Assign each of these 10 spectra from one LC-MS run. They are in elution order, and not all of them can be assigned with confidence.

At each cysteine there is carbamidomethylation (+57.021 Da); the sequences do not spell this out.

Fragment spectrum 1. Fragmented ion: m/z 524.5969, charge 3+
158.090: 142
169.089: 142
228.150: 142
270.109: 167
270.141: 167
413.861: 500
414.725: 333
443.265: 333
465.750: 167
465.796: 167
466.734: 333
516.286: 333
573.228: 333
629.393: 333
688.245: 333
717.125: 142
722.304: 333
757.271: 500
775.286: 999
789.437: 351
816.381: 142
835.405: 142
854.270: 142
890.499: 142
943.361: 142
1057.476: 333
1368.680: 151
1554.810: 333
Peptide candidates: {"RADDDDSPANIKVR": "90%"}
Annotated peaks:
mz,ion
775.286,b7
757.271,b7-H2O
573.228,b5
688.245,b6
158.090,y1-NH3
228.150,b2
943.361,b9

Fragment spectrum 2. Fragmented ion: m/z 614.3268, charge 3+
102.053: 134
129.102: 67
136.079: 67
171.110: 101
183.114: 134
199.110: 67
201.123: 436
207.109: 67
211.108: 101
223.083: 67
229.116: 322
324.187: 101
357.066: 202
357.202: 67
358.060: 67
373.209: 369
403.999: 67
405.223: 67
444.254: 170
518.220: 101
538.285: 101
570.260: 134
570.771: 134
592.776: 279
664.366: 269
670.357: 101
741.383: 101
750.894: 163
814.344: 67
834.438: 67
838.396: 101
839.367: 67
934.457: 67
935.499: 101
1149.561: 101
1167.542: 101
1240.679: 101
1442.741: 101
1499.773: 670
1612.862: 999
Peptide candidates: {"EVLGDGVDQKGSLVAPEK": "90%"}
Annotated peaks:
mz,ion
1612.862,y16
1499.773,y15
201.123,a2
373.209,y3
229.116,b2
664.366,y13++
444.254,y4
211.108,b2-H2O
324.187,b3-H2O
741.383,y15-H2O++
1442.741,y14
129.102,y1-H2O

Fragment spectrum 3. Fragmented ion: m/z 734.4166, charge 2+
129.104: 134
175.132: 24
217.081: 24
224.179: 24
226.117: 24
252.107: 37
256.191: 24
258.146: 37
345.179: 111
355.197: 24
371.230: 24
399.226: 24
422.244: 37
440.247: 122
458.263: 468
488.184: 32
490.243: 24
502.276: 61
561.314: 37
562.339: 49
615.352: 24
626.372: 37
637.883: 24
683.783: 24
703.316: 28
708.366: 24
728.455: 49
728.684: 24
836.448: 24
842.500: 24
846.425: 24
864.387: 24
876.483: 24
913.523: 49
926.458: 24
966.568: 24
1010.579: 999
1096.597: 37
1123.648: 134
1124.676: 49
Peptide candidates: {"SEKLPANLLQAQR": "99%"}
Annotated peaks:
mz,ion
1010.579,y9
458.263,b4
1123.648,y10
440.247,b4-H2O
345.179,b3
502.276,y4
562.339,y10++
728.455,y6
913.523,y8
258.146,int EK
626.372,y11++
217.081,b2
371.230,int EKL
615.352,y5
836.448,b8-NH3
842.500,y7
966.568,b9

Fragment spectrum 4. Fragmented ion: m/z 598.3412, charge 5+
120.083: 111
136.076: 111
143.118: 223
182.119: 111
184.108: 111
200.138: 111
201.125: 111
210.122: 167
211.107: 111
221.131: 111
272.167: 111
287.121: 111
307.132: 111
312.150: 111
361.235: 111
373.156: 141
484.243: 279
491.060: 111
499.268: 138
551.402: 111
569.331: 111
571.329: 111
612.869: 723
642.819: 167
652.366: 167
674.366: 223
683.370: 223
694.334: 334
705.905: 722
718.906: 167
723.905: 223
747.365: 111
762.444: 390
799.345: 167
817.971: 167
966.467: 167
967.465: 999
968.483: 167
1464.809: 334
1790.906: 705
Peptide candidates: {"KEPTILIHTSGTSVLGEPLDANKKPTLK": "90%"}
Annotated peaks:
mz,ion
612.869,y11++
705.905,y13++
762.444,y14++
1464.809,b14
674.366,b13-H2O++
683.370,b13++
723.905,b14-H2O++
652.366,y19+++
569.331,b5

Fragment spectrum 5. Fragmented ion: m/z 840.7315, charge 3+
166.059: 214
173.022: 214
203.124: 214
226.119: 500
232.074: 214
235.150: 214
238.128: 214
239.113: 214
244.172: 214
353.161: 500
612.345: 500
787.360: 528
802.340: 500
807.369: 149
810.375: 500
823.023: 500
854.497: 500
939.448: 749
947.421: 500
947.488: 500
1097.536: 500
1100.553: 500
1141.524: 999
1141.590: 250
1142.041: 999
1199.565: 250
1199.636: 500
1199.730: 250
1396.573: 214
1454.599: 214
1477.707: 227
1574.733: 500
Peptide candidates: {"THNVNMIHPGYGFLSENSEFAR": "60%"}
Annotated peaks:
mz,ion
1141.524,y20++
787.360,y14++
353.161,b3
947.421,b17-H2O++
1199.565,y10
239.113,b2

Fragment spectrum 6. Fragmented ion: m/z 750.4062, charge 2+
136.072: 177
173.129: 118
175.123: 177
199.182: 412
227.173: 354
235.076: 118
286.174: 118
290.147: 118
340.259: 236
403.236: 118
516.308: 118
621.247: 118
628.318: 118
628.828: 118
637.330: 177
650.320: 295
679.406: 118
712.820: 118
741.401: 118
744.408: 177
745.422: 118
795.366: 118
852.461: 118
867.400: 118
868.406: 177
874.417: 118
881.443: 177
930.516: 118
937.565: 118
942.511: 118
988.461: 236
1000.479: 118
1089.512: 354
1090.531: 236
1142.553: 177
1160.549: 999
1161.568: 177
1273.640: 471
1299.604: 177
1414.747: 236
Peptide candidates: {"LIIATNENDILDR": "99%"}
Annotated peaks:
mz,ion
1160.549,y10
1273.640,y11
199.182,a2
227.173,b2
1089.512,y9
988.461,y8
340.259,b3
637.330,y11++
1142.553,y10-H2O
852.461,b8-NH3
286.174,int IAT
290.147,y2
403.236,y3
516.308,y4
628.318,y11-H2O++
741.401,precursor-H2O++
874.417,y7

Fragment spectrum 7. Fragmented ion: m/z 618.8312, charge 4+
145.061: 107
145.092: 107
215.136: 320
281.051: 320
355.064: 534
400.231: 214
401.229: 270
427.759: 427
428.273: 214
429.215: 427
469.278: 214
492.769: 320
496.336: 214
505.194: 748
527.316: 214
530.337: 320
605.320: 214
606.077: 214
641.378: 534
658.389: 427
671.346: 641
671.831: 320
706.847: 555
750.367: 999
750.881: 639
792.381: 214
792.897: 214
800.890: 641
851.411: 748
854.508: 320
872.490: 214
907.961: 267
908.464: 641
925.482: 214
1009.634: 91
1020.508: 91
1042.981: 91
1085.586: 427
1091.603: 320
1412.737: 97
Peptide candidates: {"QFGLVILTTSAGIMDHEEARRK": "90%"}
Annotated peaks:
mz,ion
750.367,y13++
851.411,y15++
800.890,y14++
671.346,y11++
908.464,y7-NH3
706.847,y12++
641.378,b6-NH3
429.215,b4-NH3
658.389,b6
215.136,int LT
854.508,b8-H2O
907.961,y16++
792.381,y14-NH3++
925.482,y7

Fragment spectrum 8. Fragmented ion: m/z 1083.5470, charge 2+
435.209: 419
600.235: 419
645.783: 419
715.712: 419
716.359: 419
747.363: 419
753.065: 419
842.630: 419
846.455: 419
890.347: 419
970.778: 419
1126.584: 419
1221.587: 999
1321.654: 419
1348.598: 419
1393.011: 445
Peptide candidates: {"GFNIDSLVVCNTEVKDLSR": "60%"}
Annotated peaks:
mz,ion
1221.587,y10
747.363,b7
846.455,y7

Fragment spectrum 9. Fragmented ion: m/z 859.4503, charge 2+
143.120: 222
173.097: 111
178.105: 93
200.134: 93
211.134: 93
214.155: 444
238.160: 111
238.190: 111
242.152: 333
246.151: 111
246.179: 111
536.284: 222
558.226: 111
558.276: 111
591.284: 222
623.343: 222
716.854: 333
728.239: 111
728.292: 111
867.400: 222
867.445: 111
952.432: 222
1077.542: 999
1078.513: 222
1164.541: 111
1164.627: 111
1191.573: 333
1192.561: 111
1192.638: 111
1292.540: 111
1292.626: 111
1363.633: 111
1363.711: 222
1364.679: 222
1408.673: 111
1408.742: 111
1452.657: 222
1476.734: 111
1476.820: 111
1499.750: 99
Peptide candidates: {"QILATNPIMEAFGNAK": "90%"}
Annotated peaks:
mz,ion
1077.542,y10
214.155,a2
242.152,b2
1191.573,y11
536.284,y5
623.343,b6-H2O
867.400,y8
1164.627,b11-H2O
1292.626,y12
1476.734,y14

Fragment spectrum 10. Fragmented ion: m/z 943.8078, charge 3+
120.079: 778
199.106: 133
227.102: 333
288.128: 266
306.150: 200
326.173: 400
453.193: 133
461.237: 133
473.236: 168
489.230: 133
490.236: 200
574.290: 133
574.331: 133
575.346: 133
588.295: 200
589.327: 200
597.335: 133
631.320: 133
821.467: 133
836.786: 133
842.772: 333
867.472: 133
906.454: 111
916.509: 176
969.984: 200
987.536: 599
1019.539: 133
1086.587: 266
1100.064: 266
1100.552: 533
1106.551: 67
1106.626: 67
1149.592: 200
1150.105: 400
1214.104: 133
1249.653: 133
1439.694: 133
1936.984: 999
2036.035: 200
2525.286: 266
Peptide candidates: {"GTFPEVYVPTVFENYVANVEVDGRK": "90%"}
Annotated peaks:
mz,ion
1936.984,y17
120.079,immonium F
987.536,y9
326.173,int PEV
227.102,int PE
1086.587,y10
1100.064,y19++
306.150,b3
1149.592,y20++
2036.035,y18
473.236,int FPEV
199.106,int PT
461.237,int YVPT
574.290,int PTVFE
574.331,y5
631.320,b6
1214.104,y21++
1249.653,y11

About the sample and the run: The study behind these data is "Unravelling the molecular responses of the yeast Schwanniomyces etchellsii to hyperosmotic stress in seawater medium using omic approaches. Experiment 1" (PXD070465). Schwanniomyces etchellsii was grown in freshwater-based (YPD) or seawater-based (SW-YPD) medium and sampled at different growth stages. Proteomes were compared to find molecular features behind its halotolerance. Sample details: organism: Schwanniomyces etchellsii; strain: CECT 11406; material: yeast cells. Digestion of the proteins employed trypsin. Measurements were performed with TripleTOF 6600+ as the instrument.